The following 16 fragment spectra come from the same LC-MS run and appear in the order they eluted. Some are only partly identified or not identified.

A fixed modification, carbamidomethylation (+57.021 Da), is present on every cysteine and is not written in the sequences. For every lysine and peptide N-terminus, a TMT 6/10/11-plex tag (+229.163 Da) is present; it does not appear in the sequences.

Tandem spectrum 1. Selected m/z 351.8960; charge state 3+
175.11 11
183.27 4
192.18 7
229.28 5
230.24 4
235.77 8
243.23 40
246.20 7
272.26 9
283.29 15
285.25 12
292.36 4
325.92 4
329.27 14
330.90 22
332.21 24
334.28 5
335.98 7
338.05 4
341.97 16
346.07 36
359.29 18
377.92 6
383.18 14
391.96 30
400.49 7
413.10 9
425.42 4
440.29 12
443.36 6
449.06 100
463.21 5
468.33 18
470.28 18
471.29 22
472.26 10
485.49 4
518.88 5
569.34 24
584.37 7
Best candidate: VRPLSPR
P(correct): 0.99
Annotated peaks: 175.11 -> y1+, 272.26 -> y2+, 359.29 -> y3+, 569.34 -> y5+, 285.25 -> y5++, 329.27 -> b1+, 485.49 -> b2+, 243.23 -> b2++, 391.96 -> b5++, 440.29 -> b6++, 468.33 -> b2-NH3+, 346.07 -> prec-H2O+++

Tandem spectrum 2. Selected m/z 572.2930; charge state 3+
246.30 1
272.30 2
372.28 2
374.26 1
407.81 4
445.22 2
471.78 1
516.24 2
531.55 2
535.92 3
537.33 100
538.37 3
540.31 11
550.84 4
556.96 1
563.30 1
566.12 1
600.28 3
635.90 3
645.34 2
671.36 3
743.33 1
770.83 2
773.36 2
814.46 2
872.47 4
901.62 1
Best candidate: GEAQQAQQEAAQAR
P(correct): 0.90
Annotated peaks: 645.34 -> y6+, 773.36 -> y7+, 550.84 -> y10++, 372.28 -> b5++, 814.46 -> b6+, 407.81 -> b6++, 535.92 -> b8++, 600.28 -> b9++, 635.90 -> b10++, 671.36 -> b11++

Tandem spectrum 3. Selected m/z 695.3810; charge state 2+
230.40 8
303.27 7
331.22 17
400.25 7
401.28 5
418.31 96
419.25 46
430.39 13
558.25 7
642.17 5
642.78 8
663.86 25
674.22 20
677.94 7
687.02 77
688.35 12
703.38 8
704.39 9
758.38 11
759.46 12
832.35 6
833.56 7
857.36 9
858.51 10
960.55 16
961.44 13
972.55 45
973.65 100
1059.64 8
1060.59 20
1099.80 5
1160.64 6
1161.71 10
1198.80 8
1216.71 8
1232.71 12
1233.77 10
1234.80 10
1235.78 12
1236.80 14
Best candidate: TVGAEAVDGSVR
P(correct): 0.99
Annotated peaks: 418.31 -> y4+, 703.38 -> y7+, 832.35 -> y8+, 960.55 -> y10+, 1059.64 -> y11+, 331.22 -> b1+, 430.39 -> b2+, 558.25 -> b4+, 758.38 -> b6+, 857.36 -> b7+, 972.55 -> b8+, 400.25 -> y4-H2O+, 303.27 -> a1+

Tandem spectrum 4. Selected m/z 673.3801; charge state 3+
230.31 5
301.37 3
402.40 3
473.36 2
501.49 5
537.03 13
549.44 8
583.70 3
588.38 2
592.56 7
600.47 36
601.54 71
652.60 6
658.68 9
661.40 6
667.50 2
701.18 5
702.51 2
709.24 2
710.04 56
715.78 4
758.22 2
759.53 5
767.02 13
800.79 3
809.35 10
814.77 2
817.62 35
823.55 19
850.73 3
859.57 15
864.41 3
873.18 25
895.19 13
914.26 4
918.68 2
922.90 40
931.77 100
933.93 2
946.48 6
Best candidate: ATVSNDEKDNLVVR
P(correct): 0.99
Annotated peaks: 600.47 -> y5+, 537.03 -> y7++, 601.54 -> y8++, 759.53 -> y11++, 809.35 -> y12++, 859.57 -> y13++, 301.37 -> b1+, 402.40 -> b2+, 501.49 -> b3+, 588.38 -> b4+, 702.51 -> b5+, 817.62 -> b6+, 946.48 -> b7+, 652.60 -> b8++, 710.04 -> b9++, 767.02 -> b10++, 823.55 -> b11++, 873.18 -> b12++, 922.90 -> b13++, 592.56 -> y8-H2O++, 850.73 -> y13-H2O++, 701.18 -> b9-H2O++, 814.77 -> b11-H2O++

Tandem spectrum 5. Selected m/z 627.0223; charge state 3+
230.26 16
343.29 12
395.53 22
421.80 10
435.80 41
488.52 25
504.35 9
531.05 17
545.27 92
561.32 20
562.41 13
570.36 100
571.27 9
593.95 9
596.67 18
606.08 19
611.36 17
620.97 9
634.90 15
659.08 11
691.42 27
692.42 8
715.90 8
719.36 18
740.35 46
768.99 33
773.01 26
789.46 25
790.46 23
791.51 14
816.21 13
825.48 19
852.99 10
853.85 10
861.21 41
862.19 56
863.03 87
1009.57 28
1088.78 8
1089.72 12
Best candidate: LVAKPGDELYCR
P(correct): 0.99
Annotated peaks: 611.36 -> y4+, 740.35 -> y5+, 1009.57 -> y8+, 719.36 -> y10++, 768.99 -> y11++, 343.29 -> b1+, 435.80 -> b4++, 570.36 -> b7++, 634.90 -> b8++, 691.42 -> b9++, 773.01 -> b10++, 852.99 -> b11++

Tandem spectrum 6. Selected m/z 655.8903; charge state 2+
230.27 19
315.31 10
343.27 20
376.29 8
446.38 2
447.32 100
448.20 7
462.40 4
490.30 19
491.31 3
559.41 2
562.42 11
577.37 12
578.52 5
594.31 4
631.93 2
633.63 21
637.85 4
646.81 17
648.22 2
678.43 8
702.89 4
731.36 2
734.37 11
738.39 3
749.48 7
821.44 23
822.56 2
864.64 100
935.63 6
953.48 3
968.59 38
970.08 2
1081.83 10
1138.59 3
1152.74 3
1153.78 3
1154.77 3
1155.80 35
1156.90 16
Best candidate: LFSTADAK
P(correct): 0.99
Annotated peaks: 376.29 -> y1+, 447.32 -> y2+, 562.42 -> y3+, 734.37 -> y5+, 821.44 -> y6+, 968.59 -> y7+, 343.27 -> b1+, 490.30 -> b2+, 577.37 -> b3+, 678.43 -> b4+, 749.48 -> b5+, 864.64 -> b6+, 935.63 -> b7+, 559.41 -> b3-H2O+, 731.36 -> b5-H2O+, 315.31 -> a1+, 462.40 -> a2+, 646.81 -> prec-H2O++, 448.20 -> y2+ iso1, 491.31 -> b2+ iso1, 578.52 -> b3+ iso1, 822.56 -> y6+ iso1

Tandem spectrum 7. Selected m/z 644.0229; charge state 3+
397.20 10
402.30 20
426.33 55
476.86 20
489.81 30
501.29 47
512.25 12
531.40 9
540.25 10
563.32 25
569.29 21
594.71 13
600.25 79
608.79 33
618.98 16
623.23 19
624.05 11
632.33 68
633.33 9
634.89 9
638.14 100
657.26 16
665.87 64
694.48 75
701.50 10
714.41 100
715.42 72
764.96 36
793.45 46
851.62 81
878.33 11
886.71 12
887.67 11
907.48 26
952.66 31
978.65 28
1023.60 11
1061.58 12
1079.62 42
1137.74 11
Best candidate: GYLMVNATHNVVLNR
P(correct): 0.99
Annotated peaks: 402.30 -> y3+, 501.29 -> y4+, 714.41 -> y6+, 851.62 -> y7+, 426.33 -> y7++, 952.66 -> y8+, 476.86 -> y8++, 1023.60 -> y9+, 512.25 -> y9++, 1137.74 -> y10+, 569.29 -> y10++, 618.98 -> y11++, 563.32 -> b3+, 694.48 -> b4+, 793.45 -> b5+, 907.48 -> b6+, 978.65 -> b7+, 489.81 -> b7++, 1079.62 -> b8+, 540.25 -> b8++, 608.79 -> b9++, 665.87 -> b10++, 764.96 -> b12++, 878.33 -> b14++, 1061.58 -> b8-H2O+, 531.40 -> b8-H2O++, 638.14 -> prec-H2O+++

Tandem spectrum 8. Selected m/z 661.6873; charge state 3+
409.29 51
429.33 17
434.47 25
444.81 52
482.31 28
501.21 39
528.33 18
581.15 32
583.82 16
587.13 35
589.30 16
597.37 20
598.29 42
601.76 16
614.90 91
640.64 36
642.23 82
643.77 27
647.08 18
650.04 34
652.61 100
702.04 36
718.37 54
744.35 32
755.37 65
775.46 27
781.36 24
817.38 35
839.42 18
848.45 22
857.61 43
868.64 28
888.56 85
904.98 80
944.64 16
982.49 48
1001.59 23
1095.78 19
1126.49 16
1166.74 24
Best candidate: GGENMVAINLICGHIR
P(correct): 0.99
Annotated peaks: 482.31 -> y4+, 642.23 -> y5+, 755.37 -> y6+, 868.64 -> y7+, 982.49 -> y8+, 1095.78 -> y9+, 1166.74 -> y10+, 583.82 -> y10++, 587.13 -> b4+, 718.37 -> b5+, 817.38 -> b6+, 888.56 -> b7+, 1001.59 -> b8+, 501.21 -> b8++, 614.90 -> b10++, 848.45 -> b14++, 904.98 -> b15++, 839.42 -> b14-H2O++

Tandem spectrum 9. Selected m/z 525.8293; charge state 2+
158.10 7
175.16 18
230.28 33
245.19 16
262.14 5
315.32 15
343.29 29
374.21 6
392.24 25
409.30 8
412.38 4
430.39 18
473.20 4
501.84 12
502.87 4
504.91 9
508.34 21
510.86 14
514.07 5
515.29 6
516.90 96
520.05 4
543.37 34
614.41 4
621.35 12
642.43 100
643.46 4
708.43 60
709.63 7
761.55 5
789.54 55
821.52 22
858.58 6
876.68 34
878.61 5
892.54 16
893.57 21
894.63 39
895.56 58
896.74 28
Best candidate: LSLVFSR
P(correct): 0.99
Annotated peaks: 175.16 -> y1+, 262.14 -> y2+, 409.30 -> y3+, 508.34 -> y4+, 621.35 -> y5+, 708.43 -> y6+, 343.29 -> b1+, 430.39 -> b2+, 543.37 -> b3+, 642.43 -> b4+, 789.54 -> b5+, 876.68 -> b6+, 158.10 -> y1-NH3+, 245.19 -> y2-NH3+, 392.24 -> y3-NH3+, 412.38 -> b2-H2O+, 858.58 -> b6-H2O+, 315.32 -> a1+, 515.29 -> a3+, 614.41 -> a4+, 761.55 -> a5+, 516.90 -> prec-H2O++, 643.46 -> b4+ iso1, 709.63 -> y6+ iso1

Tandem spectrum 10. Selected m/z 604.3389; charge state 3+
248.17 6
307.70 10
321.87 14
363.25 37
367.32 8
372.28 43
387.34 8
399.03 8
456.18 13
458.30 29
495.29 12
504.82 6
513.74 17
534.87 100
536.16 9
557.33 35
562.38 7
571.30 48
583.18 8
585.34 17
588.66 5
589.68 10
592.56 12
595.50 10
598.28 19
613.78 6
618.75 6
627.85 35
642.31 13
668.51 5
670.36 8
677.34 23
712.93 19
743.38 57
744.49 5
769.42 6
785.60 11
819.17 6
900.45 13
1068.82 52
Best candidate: HQFTPADDLVALVR
P(correct): 0.99
Annotated peaks: 387.34 -> y3+, 458.30 -> y4+, 557.33 -> y5+, 670.36 -> y6+, 785.60 -> y7+, 900.45 -> y8+, 534.87 -> y10++, 585.34 -> y11++, 367.32 -> b1+, 495.29 -> b2+, 248.17 -> b2++, 642.31 -> b3+, 321.87 -> b3++, 743.38 -> b4+, 372.28 -> b4++, 456.18 -> b6++, 513.74 -> b7++, 571.30 -> b8++, 627.85 -> b9++, 677.34 -> b10++, 712.93 -> b11++, 769.42 -> b12++, 819.17 -> b13++, 504.82 -> b7-H2O++, 562.38 -> b8-H2O++, 618.75 -> b9-H2O++, 668.51 -> b10-H2O++, 598.28 -> prec-H2O+++, 744.49 -> b4+ iso1

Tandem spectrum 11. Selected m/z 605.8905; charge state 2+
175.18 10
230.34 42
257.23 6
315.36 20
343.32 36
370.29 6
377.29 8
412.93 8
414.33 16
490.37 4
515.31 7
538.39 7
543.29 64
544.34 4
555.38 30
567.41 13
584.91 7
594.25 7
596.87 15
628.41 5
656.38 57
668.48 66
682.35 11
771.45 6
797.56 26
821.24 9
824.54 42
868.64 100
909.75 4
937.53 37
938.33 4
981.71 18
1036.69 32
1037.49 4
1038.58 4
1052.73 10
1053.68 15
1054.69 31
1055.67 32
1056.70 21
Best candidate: IAELPALVR
P(correct): 0.99
Annotated peaks: 175.18 -> y1+, 555.38 -> y5+, 668.48 -> y6+, 797.56 -> y7+, 868.64 -> y8+, 343.32 -> b1+, 414.33 -> b2+, 543.29 -> b3+, 656.38 -> b4+, 824.54 -> b6+, 937.53 -> b7+, 1036.69 -> b8+, 257.23 -> y2-NH3+, 370.29 -> y3-NH3+, 538.39 -> y5-NH3+, 315.36 -> a1+, 515.31 -> a3+, 628.41 -> a4+, 596.87 -> prec-H2O++, 544.34 -> b3+ iso1, 1037.49 -> b8+ iso1

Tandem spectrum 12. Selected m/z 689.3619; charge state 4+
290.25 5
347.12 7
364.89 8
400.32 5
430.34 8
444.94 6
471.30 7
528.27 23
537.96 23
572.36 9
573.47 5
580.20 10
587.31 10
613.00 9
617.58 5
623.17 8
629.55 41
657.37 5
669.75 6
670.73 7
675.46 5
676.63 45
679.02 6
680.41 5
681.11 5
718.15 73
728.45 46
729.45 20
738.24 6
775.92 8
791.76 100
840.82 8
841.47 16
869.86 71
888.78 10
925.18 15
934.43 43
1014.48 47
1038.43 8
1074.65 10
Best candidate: AVATGVCEGVFPLHDYEHLAALR
P(correct): 0.99
Annotated peaks: 430.34 -> y4+, 680.41 -> y6+, 613.00 -> y10++, 669.75 -> y11++, 718.15 -> y12++, 791.76 -> y13++, 528.27 -> y13+++, 840.82 -> y14++, 869.86 -> y15++, 580.20 -> y15+++, 934.43 -> y16++, 623.17 -> y16+++, 1014.48 -> y17++, 676.63 -> y17+++, 400.32 -> b2+, 471.30 -> b3+, 572.36 -> b4+, 629.55 -> b5+, 728.45 -> b6+, 364.89 -> b6++, 888.78 -> b7+, 1074.65 -> b9+, 537.96 -> b9++, 1038.43 -> b17++, 738.24 -> b18+++, 775.92 -> b19+++, 925.18 -> y16-H2O++, 729.45 -> b6+ iso1

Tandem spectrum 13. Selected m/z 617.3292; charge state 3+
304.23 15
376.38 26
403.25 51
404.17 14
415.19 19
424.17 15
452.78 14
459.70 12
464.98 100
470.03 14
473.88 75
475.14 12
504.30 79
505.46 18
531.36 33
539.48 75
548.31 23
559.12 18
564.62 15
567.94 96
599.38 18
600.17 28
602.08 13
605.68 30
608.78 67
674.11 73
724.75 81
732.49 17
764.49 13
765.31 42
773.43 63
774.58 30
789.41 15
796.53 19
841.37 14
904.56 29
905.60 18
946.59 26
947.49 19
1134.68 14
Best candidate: GLGCETVMGVLTVER
P(correct): 0.90
Annotated peaks: 304.23 -> y2+, 403.25 -> y3+, 504.30 -> y4+, 773.43 -> y7+, 904.56 -> y8+, 452.78 -> y8++, 946.59 -> b7+, 473.88 -> b7++, 539.48 -> b8++, 1134.68 -> b9+, 567.94 -> b9++, 674.11 -> b11++, 724.75 -> b12++, 464.98 -> b7-H2O++, 599.38 -> b4-H2O+ or y5-H2O+, 404.17 -> y3+ iso1, 505.46 -> y4+ iso1, 774.58 -> y7+ iso1, 905.60 -> y8+ iso1, 947.49 -> b7+ iso1

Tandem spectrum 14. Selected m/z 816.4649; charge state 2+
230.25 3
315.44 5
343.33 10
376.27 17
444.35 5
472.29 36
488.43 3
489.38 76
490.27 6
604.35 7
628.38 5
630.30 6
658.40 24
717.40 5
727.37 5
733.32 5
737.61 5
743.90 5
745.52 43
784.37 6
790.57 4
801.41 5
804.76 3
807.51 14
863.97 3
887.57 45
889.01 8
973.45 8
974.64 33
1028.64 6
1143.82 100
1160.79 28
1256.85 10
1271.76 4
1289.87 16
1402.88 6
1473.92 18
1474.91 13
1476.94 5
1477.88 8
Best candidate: LEWSPWDIK
P(correct): 0.99
Annotated peaks: 376.27 -> y1+, 489.38 -> y2+, 604.35 -> y3+, 790.57 -> y4+, 887.57 -> y5+, 974.64 -> y6+, 1160.79 -> y7+, 1289.87 -> y8+, 343.33 -> b1+, 472.29 -> b2+, 658.40 -> b3+, 745.52 -> b4+, 1028.64 -> b6+, 1143.82 -> b7+, 1256.85 -> b8+, 1271.76 -> y8-H2O+, 727.37 -> b4-H2O+, 315.44 -> a1+, 630.30 -> a3+, 717.40 -> a4+, 807.51 -> prec-H2O++, 490.27 -> y2+ iso1

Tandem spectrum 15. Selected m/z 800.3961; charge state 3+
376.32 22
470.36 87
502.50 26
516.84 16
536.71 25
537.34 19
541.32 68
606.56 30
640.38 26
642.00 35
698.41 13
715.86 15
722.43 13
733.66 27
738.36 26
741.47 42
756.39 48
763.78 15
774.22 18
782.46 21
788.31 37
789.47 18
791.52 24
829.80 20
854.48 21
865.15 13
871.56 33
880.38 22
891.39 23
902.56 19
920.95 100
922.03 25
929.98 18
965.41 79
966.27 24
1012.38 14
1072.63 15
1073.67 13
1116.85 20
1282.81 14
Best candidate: QMDTWWM(ox)TDAFTVAPVVR
P(correct): 0.80
Not ruled out: QM(ox)DTWWMTDAFTVAPVVR (confidence 0.10)
Annotated peaks, taking the likeliest candidate: 470.36 -> y4+, 541.32 -> y5+, 640.38 -> y6+, 741.47 -> y7+, 891.39 -> b5+, 756.39 -> b10++, 829.80 -> b11++, 880.38 -> b12++, 929.98 -> b13++, 965.41 -> b14++, 871.56 -> b12-H2O++, 920.95 -> b13-H2O++

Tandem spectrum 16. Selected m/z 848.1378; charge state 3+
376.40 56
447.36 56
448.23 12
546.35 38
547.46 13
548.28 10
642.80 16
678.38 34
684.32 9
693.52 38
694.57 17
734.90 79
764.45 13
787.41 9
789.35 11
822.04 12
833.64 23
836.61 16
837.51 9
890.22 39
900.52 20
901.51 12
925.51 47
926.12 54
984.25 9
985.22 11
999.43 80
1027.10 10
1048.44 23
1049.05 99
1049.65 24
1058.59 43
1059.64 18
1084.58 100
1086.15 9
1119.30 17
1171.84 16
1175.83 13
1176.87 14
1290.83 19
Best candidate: QSIAGTIFQDPDYLAFVAK
P(correct): 0.99
Annotated peaks: 376.40 -> y1+, 447.36 -> y2+, 546.35 -> y3+, 693.52 -> y4+, 764.45 -> y5+, 684.32 -> y10++, 822.04 -> y12++, 1049.65 -> y17++, 787.41 -> b6+, 900.52 -> b7+, 1175.83 -> b9+, 1290.83 -> b10+, 833.64 -> b13++, 890.22 -> b14++, 925.51 -> b15++, 999.43 -> b16++, 1048.44 -> b17++, 984.25 -> y16-H2O++, 448.23 -> y2+ iso1, 547.46 -> y3+ iso1, 901.51 -> b7+ iso1

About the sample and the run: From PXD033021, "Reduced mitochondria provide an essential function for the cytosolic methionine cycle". Material from Paratrimastix pyriformis was analysed. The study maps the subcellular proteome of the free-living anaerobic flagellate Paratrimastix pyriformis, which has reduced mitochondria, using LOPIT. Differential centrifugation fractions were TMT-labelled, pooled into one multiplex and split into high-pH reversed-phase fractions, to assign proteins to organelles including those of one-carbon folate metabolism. Sample details: material: cells; tmt channels: differential centrifugation subcellular fractions (LOPIT). The digestion used trypsin. How were the spectra acquired? On Orbitrap Fusion, using CID. Expect fragment mass errors of up to 0.5 m/z.